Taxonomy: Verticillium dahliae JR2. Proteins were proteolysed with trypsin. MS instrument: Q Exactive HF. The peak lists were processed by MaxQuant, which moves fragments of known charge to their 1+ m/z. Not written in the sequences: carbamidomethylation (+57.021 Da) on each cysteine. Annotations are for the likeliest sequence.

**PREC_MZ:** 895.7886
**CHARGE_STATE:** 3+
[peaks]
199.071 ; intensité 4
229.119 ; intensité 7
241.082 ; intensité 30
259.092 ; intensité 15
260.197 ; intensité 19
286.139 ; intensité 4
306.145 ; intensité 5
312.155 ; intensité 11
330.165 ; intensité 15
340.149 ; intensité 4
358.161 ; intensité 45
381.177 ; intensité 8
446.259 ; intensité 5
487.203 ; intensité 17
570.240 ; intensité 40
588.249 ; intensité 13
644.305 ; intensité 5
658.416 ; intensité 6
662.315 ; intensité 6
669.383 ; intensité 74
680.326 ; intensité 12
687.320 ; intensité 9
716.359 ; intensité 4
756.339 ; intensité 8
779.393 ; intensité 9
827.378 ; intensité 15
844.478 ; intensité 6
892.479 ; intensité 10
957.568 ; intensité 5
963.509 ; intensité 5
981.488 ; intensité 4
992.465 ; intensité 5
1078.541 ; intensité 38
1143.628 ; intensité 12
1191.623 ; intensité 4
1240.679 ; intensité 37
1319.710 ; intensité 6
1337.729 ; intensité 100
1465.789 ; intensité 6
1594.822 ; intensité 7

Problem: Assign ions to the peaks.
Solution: 1337.729: y13, 358.161: b3, 570.240: b5-H2O, 1240.679: y12, 241.082: b2-H2O, 260.197: y2, 487.203: b4, 330.165: a3, 259.092: b2, 827.378: b8-H2O, 588.249: b5, 1143.628: y11, 687.320: b6, 381.177: internal PPGE, 756.339: b7-H2O, 1594.822: y16, 229.119: internal EV, 1465.789: y15, 658.416: y6, 844.478: y8, 1319.710: y13-H2O, 306.145: internal SAF, 957.568: y9, 446.259: y4, 992.465: b9, 286.139: internal VEG, 340.149: b3-H2O

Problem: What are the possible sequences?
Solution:
1. [+42.0106]-SEVETVSAFVEGAPPGELADVIADIK 0.99

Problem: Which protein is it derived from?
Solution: F-actin-capping protein subunit alpha (BJF96_g2894, A0AA45ANG6), residues 2 to 27.

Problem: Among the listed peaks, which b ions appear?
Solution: b2, b3, b4, b5, b6 and b9.